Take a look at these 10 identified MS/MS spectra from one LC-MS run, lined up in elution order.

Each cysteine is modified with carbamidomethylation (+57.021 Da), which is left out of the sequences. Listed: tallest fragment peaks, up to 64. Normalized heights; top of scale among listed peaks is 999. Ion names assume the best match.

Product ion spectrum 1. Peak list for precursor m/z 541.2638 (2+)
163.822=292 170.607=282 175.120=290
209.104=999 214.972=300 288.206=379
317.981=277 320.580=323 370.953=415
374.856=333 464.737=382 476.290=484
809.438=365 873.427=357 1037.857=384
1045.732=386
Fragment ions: {"y1": 175.120, "b2": 209.104, "y2": 288.206, "y7": 873.427}
Best hit: AHTM(+15.99)AHEIR [90%]

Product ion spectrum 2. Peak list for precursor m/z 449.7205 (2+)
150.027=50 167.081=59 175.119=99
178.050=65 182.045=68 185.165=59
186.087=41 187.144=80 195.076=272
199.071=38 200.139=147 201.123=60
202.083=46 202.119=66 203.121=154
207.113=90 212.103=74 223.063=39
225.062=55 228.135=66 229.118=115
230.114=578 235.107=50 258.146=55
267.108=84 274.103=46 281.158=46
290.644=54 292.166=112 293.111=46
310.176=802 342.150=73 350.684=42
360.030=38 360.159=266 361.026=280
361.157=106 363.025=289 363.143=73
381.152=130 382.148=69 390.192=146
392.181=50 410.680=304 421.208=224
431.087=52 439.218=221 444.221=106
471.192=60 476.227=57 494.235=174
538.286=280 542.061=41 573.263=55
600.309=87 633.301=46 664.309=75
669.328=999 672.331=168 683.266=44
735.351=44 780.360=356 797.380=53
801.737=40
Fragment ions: {"int(VE-CO)": 201.123, "a2": 202.119, "b2-H2O": 212.103, "int(VE)": 229.118, "b2": 230.114, "y2-H2O": 292.166, "int(EY)": 293.111, "y2": 310.176, "int(MVE-H2O)": 342.150, "int(MVE)": 360.159, "b3": 361.157, "y6-H2O(2+)": 390.192, "int(VEY)": 392.181, "y3-H2O": 421.208, "y3": 439.218, "y4": 538.286, "y5": 669.328, "y6-NH3": 780.360, "y6": 797.380}
Best hit: TQMVEYK [99%]

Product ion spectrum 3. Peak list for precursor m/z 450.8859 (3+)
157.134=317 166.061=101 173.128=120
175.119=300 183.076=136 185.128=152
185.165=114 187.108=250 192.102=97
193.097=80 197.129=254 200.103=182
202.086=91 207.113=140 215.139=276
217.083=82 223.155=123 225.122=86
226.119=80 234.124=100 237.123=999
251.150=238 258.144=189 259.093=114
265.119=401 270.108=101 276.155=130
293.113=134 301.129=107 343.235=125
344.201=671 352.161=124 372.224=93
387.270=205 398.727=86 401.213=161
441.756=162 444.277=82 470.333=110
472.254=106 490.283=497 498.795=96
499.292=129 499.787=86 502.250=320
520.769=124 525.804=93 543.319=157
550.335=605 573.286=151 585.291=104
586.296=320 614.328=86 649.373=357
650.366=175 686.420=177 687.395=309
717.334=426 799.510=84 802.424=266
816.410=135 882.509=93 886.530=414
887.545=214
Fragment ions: {"y2-H2O": 258.144, "a2": 265.119, "y2": 276.155, "b2": 293.113, "y4": 502.250, "y9-H2O(2+)": 520.769, "y5": 573.286, "y10-H2O(2+)": 585.291, "y7": 816.410}
Best hit: YEEIDKAPEEK [90%]

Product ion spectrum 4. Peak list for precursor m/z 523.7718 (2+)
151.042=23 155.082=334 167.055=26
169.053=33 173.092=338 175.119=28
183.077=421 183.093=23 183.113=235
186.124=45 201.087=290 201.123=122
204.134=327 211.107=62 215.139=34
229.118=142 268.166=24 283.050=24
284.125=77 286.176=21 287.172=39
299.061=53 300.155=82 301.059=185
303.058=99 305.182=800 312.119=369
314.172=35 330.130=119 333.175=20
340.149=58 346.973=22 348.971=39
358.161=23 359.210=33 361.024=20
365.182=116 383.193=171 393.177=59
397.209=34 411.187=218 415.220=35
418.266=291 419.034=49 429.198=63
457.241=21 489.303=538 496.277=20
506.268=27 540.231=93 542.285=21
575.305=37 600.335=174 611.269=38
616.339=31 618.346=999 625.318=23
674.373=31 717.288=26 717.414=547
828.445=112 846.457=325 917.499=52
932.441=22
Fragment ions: {"a2": 173.092, "b2-H2O": 183.077, "y2-H2O": 186.124, "b2": 201.087, "int(EV-CO)": 201.123, "y2": 204.134, "int(EV-H2O)": 211.107, "int(IT)": 215.139, "int(EV)": 229.118, "int(AIT-H2O)": 268.166, "int(AIT)": 286.176, "y3-H2O": 287.172, "int(AEV)": 300.155, "y3": 305.182, "b3-H2O": 312.119, "int(EAI)": 314.172, "b3": 330.130, "int(EVE-H2O)": 340.149, "int(EVE)": 358.161, "y7(2+)": 359.210, "b4-H2O": 411.187, "y8-NH3(2+)": 415.220, "y4": 418.266, "b4": 429.198, "y5": 489.303, "b5-H2O": 540.231, "y6-H2O": 600.335, "b6-H2O": 611.269, "y6": 618.346, "y7": 717.414, "y8-H2O": 828.445, "y8": 846.457, "y9": 917.499}
Best hit: EAEVEAITGK [99%]

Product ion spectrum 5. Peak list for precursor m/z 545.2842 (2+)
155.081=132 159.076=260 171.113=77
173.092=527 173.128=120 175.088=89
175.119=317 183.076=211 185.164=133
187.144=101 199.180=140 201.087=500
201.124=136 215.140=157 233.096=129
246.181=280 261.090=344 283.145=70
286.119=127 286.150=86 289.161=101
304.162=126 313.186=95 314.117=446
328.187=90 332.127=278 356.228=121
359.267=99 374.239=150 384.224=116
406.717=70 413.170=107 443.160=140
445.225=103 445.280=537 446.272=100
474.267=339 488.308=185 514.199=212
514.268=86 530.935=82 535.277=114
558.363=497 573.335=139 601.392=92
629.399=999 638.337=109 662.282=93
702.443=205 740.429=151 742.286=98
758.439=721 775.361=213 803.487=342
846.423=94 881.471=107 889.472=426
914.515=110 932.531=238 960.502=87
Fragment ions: {"a2": 173.092, "b2-H2O": 183.076, "b2": 201.087, "int(ME-CO)": 233.096, "y2": 246.181, "int(ME)": 261.090, "int(LAQ)": 313.186, "b3-H2O": 314.117, "b3": 332.127, "y3-H2O": 356.228, "y3": 374.239, "int(ALAQ)": 384.224, "b4-H2O": 443.160, "y4": 445.280, "b5-H2O": 514.199, "y5": 558.363, "y6": 629.399, "y7-H2O": 740.429, "y7": 758.439, "y8": 889.472}
Best hit: EAMEALAQVK [99%]

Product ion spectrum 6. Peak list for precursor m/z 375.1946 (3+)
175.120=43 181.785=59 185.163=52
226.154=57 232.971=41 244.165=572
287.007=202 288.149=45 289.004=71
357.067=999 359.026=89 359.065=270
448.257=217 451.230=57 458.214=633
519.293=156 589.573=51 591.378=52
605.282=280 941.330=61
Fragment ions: {"y2-H2O": 226.154, "y2": 244.165, "y4": 448.257, "b3": 458.214, "y5": 519.293, "b4": 605.282}
Best hit: RWDFAGFPK [99%]

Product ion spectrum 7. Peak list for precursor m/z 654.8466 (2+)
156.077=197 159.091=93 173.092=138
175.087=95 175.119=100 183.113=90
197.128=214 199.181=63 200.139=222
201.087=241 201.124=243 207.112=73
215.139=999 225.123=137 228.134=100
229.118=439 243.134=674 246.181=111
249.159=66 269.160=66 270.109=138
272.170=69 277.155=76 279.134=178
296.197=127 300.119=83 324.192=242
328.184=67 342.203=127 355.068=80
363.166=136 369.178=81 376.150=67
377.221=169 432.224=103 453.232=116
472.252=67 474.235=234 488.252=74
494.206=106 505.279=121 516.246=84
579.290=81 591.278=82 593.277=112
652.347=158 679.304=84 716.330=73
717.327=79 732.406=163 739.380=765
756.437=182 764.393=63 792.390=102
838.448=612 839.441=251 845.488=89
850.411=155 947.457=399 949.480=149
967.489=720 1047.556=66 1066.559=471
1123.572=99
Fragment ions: {"int(VE-CO)": 201.124, "a2": 215.139, "b2-H2O": 225.123, "int(VE)": 229.118, "b2": 243.134, "y2": 246.181, "b3-H2O": 324.192, "int(VEV)": 328.184, "b3": 342.203, "int(SFQ)": 363.166, "y3": 377.221, "b4-H2O": 453.232, "y4-NH3": 488.252, "int(SFQM)": 494.206, "y4": 505.279, "y5": 652.347, "y6": 739.380, "y7": 838.448, "y8-H2O": 949.480, "y8": 967.489, "y9": 1066.559}
Best hit: ELVEVSFQMVK [99%]

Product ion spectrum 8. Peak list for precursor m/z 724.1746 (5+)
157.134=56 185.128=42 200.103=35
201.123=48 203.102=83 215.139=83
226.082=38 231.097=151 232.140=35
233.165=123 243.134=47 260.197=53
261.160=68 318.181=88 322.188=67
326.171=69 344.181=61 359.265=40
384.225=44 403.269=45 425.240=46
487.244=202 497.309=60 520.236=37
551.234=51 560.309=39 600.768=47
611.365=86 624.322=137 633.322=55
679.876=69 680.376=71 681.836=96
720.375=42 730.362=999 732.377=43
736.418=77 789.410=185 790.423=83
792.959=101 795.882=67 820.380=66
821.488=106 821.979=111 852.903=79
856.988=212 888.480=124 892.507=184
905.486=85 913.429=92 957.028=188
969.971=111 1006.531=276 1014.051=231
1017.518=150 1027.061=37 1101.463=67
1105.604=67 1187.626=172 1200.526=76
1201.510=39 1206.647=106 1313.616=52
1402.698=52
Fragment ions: {"a2": 157.134, "b2": 185.128, "int(AQ)": 200.103, "y2": 260.197, "y3": 359.265, "b4": 384.225, "y13(3+)": 487.244, "b5": 497.309, "y11(2+)": 624.322, "b13(2+)": 679.876, "b13(2+) iso1": 680.376, "y12(2+)": 681.836, "y13(2+)": 730.362, "b14(2+)": 736.418, "b15(2+)": 792.959, "y14(2+)": 795.882, "y15(2+)": 852.903, "b17(2+)": 856.988, "b18(2+)": 892.507, "b19(2+)": 957.028, "b20(2+)": 1014.051}
Best hit: AIAQLKPDVEVHGLIGAAENMPDGNAYRPDDVIK [90%]
Likely interfering peptide: FLGLEVGVINSDGK, charge 2, m/z 724.39; its peaks: b2 261.160, b3 318.181, y5 520.236, b5 560.309, y6 633.322, y8 789.410, y9 888.480, y10 1017.518, y12 1187.626

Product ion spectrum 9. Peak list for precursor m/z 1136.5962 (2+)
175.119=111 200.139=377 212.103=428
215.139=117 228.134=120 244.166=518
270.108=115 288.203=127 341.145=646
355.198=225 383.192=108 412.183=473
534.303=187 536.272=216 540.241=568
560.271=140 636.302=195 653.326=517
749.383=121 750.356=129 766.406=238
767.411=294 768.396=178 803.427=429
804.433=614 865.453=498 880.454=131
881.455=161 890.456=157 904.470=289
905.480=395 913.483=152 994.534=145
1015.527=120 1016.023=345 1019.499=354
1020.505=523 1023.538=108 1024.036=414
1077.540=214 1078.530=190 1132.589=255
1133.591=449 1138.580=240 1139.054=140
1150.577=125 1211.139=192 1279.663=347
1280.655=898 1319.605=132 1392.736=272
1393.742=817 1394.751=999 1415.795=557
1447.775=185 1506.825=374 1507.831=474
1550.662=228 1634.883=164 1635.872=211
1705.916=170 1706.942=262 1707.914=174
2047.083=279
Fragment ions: {"a2": 200.139, "b2": 228.134, "y2": 244.166, "y3-H2O": 355.198, "y4": 536.272, "y7": 803.427, "b8": 880.454, "y8": 904.470, "y9": 1019.499, "y10": 1132.589, "y11": 1279.663, "y12": 1392.736}
Best hit: NIPNEAQIIFLDTPGIYEPK [90%]

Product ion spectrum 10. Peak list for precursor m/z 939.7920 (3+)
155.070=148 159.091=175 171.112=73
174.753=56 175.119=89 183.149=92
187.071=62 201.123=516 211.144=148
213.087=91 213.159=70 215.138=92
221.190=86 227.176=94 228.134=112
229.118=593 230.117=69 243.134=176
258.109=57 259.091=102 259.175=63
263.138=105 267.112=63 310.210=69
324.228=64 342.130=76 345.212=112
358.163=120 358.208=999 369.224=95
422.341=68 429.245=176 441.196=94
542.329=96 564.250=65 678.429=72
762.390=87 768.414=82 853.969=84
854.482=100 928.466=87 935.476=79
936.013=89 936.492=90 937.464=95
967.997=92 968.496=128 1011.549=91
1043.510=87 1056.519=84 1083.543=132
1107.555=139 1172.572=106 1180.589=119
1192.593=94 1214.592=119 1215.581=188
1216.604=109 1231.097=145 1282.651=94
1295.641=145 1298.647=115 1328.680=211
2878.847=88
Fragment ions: {"a2": 201.123, "b2": 229.118, "b3": 358.163, "y4": 358.208, "y5": 429.245, "b4-H2O": 441.196, "y6": 542.329, "y18(2+)": 967.997, "y18(2+) iso1": 968.496, "y10": 1056.519, "y12": 1298.647}
Best hit: VEETFNYMGVVLHELYFGM(+15.99)LAPGGK [90%]

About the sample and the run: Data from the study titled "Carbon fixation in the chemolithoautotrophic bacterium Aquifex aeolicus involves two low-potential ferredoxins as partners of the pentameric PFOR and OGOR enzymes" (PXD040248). Sample source (organism): Aquifex aeolicus. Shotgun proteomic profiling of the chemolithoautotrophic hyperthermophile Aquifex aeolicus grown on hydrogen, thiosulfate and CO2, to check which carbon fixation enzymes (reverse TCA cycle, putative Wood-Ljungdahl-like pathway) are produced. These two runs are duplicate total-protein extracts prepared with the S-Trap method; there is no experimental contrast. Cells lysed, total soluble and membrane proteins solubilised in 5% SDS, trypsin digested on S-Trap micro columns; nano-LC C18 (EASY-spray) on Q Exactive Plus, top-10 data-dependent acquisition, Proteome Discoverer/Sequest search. Recorded for this sample: strain: VF5; material: cells; medium: SME mineral medium with thiosulfate under H2/CO2; time: late exponential phase; extract: total protein extract (5% SDS), S-Trap digestion. Proteins were cut into peptides with trypsin. Precursor fragmentation: HCD.